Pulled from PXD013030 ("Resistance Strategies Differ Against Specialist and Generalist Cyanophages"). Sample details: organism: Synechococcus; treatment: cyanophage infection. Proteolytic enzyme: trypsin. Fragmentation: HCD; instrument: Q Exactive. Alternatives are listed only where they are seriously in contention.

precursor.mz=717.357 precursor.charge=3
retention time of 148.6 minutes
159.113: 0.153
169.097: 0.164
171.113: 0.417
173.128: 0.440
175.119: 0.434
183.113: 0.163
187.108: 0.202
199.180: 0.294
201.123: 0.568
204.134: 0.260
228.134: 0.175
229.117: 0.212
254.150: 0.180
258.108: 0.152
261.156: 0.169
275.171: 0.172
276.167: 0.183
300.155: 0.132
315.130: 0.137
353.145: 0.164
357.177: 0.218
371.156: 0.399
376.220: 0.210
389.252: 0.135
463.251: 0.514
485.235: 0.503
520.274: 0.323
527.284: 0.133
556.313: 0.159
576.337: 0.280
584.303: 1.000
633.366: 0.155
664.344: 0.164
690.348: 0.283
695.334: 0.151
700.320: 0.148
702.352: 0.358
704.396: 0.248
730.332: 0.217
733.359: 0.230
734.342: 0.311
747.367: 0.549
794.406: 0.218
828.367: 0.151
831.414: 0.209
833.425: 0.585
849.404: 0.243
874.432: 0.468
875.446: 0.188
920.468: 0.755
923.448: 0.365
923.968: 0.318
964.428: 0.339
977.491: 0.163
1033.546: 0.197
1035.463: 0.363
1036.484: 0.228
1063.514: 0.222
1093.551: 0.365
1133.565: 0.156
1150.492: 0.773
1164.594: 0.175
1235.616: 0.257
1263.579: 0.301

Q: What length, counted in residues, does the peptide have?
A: 20 residues.

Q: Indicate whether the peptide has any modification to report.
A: Yes (carbamidomethylation on the N-terminus).

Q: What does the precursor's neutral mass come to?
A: Using (m/z − 1.00728) × 3, the mass is 2149.049 Da.

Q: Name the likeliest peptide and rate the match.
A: (cam)-LGEQVYPASDLSEQISTAGK
Conf.: 0.85
Also possible: none in contention

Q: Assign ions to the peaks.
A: b1 at 171.113, y2-NH3 at 187.108, y2 at 204.134, b2 at 228.134, y3 at 275.171, int GEQ at 315.130, b3 at 357.177, int PASD at 371.156, y4 at 376.220, y5 at 463.251, b4 at 485.235, y6 at 576.337, b5 at 584.303, y14²⁺ at 702.352, y7 at 704.396, b6-NH3 at 730.332, b6 at 747.367, y9 at 920.468, y10 at 1033.546, y12 at 1235.616

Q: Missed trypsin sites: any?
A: There are none.